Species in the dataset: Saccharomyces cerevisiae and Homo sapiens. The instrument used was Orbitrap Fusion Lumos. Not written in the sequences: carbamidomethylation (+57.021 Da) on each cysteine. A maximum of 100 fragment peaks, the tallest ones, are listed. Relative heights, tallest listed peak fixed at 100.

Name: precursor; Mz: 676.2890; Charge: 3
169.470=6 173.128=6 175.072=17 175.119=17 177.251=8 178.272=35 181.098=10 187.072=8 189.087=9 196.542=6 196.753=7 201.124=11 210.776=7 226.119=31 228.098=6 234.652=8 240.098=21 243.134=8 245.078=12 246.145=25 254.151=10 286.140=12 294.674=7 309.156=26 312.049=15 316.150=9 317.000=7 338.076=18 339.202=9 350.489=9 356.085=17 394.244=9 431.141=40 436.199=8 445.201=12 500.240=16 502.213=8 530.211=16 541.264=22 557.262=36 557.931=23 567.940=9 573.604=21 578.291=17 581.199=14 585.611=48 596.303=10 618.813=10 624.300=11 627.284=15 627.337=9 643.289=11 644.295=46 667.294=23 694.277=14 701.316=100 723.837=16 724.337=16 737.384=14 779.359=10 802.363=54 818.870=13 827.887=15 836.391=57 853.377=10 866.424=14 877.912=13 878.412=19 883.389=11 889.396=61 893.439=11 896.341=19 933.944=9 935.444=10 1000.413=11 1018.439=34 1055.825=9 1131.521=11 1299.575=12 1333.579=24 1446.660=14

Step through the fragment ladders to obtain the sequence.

Charge 3+ and m/z 676.2890 put the neutral mass of the precursor at 2025.845 Da.

Take water plus a proton (19.018) as the start and read the y series from the C-terminus:
y1 175.119: +156.101 = R
y ion 500.240: +325.121 = residues not identified by this step
y ion 557.262: +57.022 = G
y ion 644.295: +87.033 = S
y ion 701.316: +57.021 = G
y ion 802.363: +101.047 = T
y ion 889.396: +87.033 = S
y ion 1018.439: +129.043 = E
y ion 1131.521: +113.082 = L/I
y ion 1333.579: +202.058 = maybe A + M, or D + S; order not shown
y ion 1446.660: +113.081 = L/I
Delta (MH+ - last y): 580.19 = residues not identified by this step

b ladder, starting at 1.007 for a proton, read from the N-terminus:
b2 175.072: +174.065 = a gap consistent with S + S
b3 356.085: +181.013 = T(+79.97)
b5 581.199: +225.114 = maybe P + Q; order not shown
b6 694.277: +113.078 = L/I
b8 896.341: +202.064 = maybe A + M, or D + S; order not shown

That gives <gap 174.065>T[Phospho]<gap 225.114>L<gap 202.064>LESTGSG<gap 325.121>R; these steps do not settle the rest. Each L may be isoleucine.

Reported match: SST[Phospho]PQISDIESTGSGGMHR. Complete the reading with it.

SS weighs 174.064, for the gap of 174.065.
PQ weighs 225.111, for the gap of 225.114.
SD weighs 202.059, for the gap of 202.064.
GMH weighs 325.121, for the gap of 325.121.
Whole peptide: calculated 2025.846 Da, measured 2025.845.

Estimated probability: 0.95
Marked peaks: 175.119 = y1 | 500.240 = y4 | 557.262 = y5 | 644.295 = y6 | 701.316 = y7 | 802.363 = y8 | 889.396 = y9 | 445.201 = y9^2+ | 1018.439 = y10 | 1131.521 = y11 | 1333.579 = y13 | 667.294 = y13^2+ | 1446.660 = y14 | 723.837 = y14^2+ | 836.391 = y16^2+ | 557.931 = y16^3+ | 175.072 = b2 | 356.085 = b3 | 581.199 = b5 | 694.277 = b6 | 896.341 = b8 | 436.199 = y9-H2O^2+ | 779.359 = y15-NH3^2+ | 338.076 = b3-H2O | 596.303 = b6-H3PO4 | 173.128 = int. IS-CO | 189.087 = int. ST | 201.124 = int. IS | 226.119 = int. PQ | 243.134 = int. IE | 316.150 = int. ISD | 339.202 = int. PQI | 541.264 = int. PQISD | 724.337 = y14^2+ iso1